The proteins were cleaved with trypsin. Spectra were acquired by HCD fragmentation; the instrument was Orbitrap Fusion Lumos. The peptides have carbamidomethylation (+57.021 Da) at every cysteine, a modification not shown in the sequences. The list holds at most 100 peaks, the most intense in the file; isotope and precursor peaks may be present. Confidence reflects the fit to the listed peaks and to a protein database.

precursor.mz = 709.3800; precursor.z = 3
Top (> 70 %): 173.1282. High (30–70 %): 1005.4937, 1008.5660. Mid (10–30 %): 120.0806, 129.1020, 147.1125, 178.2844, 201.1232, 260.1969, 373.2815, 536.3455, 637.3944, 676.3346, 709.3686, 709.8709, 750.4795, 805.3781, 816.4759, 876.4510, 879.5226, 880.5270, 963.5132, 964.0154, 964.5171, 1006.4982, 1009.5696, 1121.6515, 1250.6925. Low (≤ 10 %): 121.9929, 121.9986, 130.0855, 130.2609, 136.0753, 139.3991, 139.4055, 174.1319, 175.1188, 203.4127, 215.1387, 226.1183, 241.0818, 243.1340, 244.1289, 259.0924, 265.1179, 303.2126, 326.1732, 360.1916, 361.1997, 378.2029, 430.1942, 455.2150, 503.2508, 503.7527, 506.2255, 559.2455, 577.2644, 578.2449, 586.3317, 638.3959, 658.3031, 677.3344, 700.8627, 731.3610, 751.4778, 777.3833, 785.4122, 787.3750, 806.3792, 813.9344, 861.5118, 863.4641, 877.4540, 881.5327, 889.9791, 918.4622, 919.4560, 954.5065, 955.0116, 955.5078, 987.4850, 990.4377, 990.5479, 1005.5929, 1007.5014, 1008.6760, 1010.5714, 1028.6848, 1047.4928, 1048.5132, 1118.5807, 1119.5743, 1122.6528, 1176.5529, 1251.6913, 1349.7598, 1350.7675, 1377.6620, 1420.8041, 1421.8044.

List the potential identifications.
SLFDDKAVEIEELTYIIK
Confidence: very strong
Other possibilities: nothing close

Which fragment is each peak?
y1 147.11
y2 260.20
y3 373.28
y4 536.35
y5 637.39
y6 750.48
y7 879.52
y8 1008.57
y9 1121.65
y10 1250.69
y11 1349.76
y12 1420.80
y15++ 889.98
y16++ 963.51
b2 201.12
b5 578.24
b7 777.38
b8 876.45
b9 1005.49
b9++ 503.25
b10 1118.58
y1-H2O 129.10
y1-NH3 130.09
y7-H2O 861.51
y8-H2O 990.55
y16-H2O++ 954.51
b9-H2O 987.49
a2 173.13
int(LT) 215.14
int(EE-H2O) 241.08
int(EI) 243.13
int(DK) 244.13
int(EE) 259.09
int(TY) 265.12
int(LTY-H2O) 360.19
int(LTY) 378.20
int(DDKA) 430.19
int(FDDK) 506.23
immonium F 120.08
immonium Y 136.08
a2 isotope 174.13
b9++ isotope 503.75
y5 isotope 638.40
y6 isotope 751.48
b8 isotope 877.45
y7 isotope 880.53
y7 2nd isotope 881.53
y16-H2O++ isotope 955.01
y16-H2O++ 2nd isotope 955.51
y16++ isotope 964.02
y16++ 2nd isotope 964.52
b9 isotope 1006.50
b9 2nd isotope 1007.50
y8 isotope 1009.57
y8 2nd isotope 1010.57
b10 isotope 1119.57
y9 isotope 1122.65
y10 isotope 1251.69
y11 isotope 1350.77
y12 isotope 1421.80

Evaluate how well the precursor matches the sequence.
From the calculated m/z, 709.3804, an error of -0.6 ppm follows.

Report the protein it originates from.
Syntaxin-5 (STX5, Q13190), residues 123 to 140.

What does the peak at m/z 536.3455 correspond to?
You are looking at y4 at m/z 536.3455, which corresponds to the last 4 residues (YIIK), charge 1+.